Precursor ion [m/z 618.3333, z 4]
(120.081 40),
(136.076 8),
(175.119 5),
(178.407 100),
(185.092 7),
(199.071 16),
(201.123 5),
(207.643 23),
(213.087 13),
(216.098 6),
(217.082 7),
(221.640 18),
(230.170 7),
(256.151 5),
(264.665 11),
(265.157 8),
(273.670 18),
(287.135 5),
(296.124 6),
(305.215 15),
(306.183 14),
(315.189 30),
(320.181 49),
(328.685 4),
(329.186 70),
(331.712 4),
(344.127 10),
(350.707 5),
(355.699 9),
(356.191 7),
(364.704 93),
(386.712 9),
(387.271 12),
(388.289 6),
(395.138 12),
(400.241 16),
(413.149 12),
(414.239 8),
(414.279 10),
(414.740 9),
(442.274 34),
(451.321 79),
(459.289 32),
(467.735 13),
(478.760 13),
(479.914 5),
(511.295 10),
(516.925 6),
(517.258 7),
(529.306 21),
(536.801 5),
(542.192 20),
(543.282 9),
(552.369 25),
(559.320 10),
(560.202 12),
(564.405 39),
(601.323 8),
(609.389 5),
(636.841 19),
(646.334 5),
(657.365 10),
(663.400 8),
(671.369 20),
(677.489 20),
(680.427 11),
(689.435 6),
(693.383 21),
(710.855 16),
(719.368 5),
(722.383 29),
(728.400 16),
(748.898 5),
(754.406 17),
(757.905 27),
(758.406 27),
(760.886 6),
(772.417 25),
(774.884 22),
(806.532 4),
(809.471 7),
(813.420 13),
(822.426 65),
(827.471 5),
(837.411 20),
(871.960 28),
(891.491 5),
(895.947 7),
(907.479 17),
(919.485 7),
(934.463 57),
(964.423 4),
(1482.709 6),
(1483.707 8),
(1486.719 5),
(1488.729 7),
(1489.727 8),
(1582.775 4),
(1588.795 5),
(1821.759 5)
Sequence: [+304.2071]-HSQAVEELAEQLEQTK[+304.2071] with a sodium ion in place of a proton (+21.982 Da); the site is not settled
Confidence in the match: 0.90
Precursor neutral mass: 2469.304 Da
Assignments:
m/z 364.704: b4^2+
m/z 451.321: y1
m/z 329.186: b3^2+
m/z 822.426: y11^2+
m/z 320.181: b3-H2O^2+
m/z 442.274: b1
m/z 871.960: y12^2+
m/z 758.406: y10^2+ 13C
m/z 757.905: y10^2+
m/z 552.369: y2
m/z 774.884: b11^2+
m/z 529.306: b2
m/z 693.383: y9^2+
m/z 636.841: y8^2+
m/z 221.640: b1^2+
m/z 907.479: y13^2+
m/z 728.400: b4
m/z 710.855: b10^2+
m/z 305.215: intact tag
m/z 478.760: b6^2+
m/z 813.420: y11-H2O^2+
m/z 680.427: y3
m/z 657.365: b3
m/z 414.279: a1
m/z 511.295: b2-H2O
m/z 355.699: b4-H2O^2+
m/z 543.282: b7^2+
m/z 414.740: b5^2+ 13C
m/z 265.157: b2^2+
m/z 414.239: b5^2+
m/z 663.400: y3-NH3
m/z 601.323: y7^2+
m/z 809.471: y4
m/z 895.947: b13^2+
m/z 356.191: b4-NH3^2+
m/z 216.098: internal SQ
m/z 748.898: y10-H2O^2+
m/z 287.135: internal SQA
m/z 827.471: b5
m/z 256.151: b2-H2O^2+
m/z 331.712: y3-H2O^2+

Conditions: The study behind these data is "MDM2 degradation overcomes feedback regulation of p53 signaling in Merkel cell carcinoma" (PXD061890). Organism of origin: Homo sapiens. Peptides were generated by digestion with trypsin. Instrument and fragmentation method: Orbitrap Fusion Lumos, HCD.